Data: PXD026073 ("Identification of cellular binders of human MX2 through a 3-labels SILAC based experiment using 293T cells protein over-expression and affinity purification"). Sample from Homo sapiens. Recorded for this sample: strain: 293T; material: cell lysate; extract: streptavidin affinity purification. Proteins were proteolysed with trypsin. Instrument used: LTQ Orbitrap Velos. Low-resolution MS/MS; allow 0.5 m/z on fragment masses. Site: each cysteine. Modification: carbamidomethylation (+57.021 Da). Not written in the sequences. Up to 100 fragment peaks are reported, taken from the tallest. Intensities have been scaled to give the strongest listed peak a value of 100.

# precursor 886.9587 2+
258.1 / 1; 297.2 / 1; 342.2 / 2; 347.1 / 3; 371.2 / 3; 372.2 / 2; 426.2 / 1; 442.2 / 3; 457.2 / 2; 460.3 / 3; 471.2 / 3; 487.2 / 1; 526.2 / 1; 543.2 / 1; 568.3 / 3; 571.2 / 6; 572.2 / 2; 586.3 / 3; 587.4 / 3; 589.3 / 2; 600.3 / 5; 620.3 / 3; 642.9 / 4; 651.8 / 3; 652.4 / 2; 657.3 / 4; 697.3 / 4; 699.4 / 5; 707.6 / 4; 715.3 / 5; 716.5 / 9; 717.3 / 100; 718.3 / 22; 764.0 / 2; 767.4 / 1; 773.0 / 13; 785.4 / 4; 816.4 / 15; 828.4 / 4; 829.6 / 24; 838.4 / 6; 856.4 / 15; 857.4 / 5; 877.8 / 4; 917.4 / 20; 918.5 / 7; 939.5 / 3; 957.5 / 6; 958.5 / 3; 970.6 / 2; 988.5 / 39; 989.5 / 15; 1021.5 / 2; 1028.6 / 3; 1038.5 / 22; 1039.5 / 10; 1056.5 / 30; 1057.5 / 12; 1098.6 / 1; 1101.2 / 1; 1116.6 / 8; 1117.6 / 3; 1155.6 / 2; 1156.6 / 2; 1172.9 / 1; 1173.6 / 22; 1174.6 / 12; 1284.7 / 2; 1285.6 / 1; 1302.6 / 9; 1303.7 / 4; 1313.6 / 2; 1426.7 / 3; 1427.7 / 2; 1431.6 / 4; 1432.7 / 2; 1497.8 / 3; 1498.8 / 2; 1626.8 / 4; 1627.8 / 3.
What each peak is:
- b(3), 342.2
- y(3), 347.1
- y(4)-18, 442.2
- y(4), 460.3
- b(4), 471.2
- b(5), 600.3
- y(5), 620.3
- y(12)(2+), 651.8
- b(6), 657.3
- y(6)-18, 699.4
- y(13)(2+), 716.5
- y(6), 717.3
- y(6) iso1, 718.3
- y(14)(2+), 773.0
- b(7), 785.4
- y(7), 816.4
- a(8), 828.4
- y(15)(2+), 829.6
- b(8)-18, 838.4
- b(8), 856.4
- b(8) iso1, 857.4
- y(8), 917.4
- y(8) iso1, 918.5
- b(9)-18, 939.5
- b(9), 957.5
- b(9) iso1, 958.5
- y(9)-18, 970.6
- y(9), 988.5
- y(9) iso1, 989.5
- a(10), 1028.6
- b(10)-18, 1038.5
- b(10), 1056.5
- b(10) iso1, 1057.5
- y(10)-18, 1098.6
- y(10), 1116.6
- y(10) iso1, 1117.6
- y(11)-18, 1155.6
- y(11), 1173.6
- y(11) iso1, 1174.6
- y(12), 1302.6
- y(12) iso1, 1303.7
- b(12), 1313.6
- b(13), 1426.7
- b(13) iso1, 1427.7
- y(13), 1431.6
- y(13) iso1, 1432.7
- b(14), 1497.8
- b(14) iso1, 1498.8
- b(15), 1626.8
- b(15) iso1, 1627.8
Putative peptide: DLLEEGKATVPCLAEK
Confidence: 99%
Alternatives: nothing close
Mods: only the fixed ones; Formula: C76H129N19O27S; Mass error: +0.1 ppm; Matched intensity: 87%; Bond coverage: 15 of 15; Source protein: Interferon-induced GTP-binding protein Mx1 (MX1, P20591); Protein's organism: Homo sapiens; Measured neutral mass: 1771.903 Da; Order taken from the database: none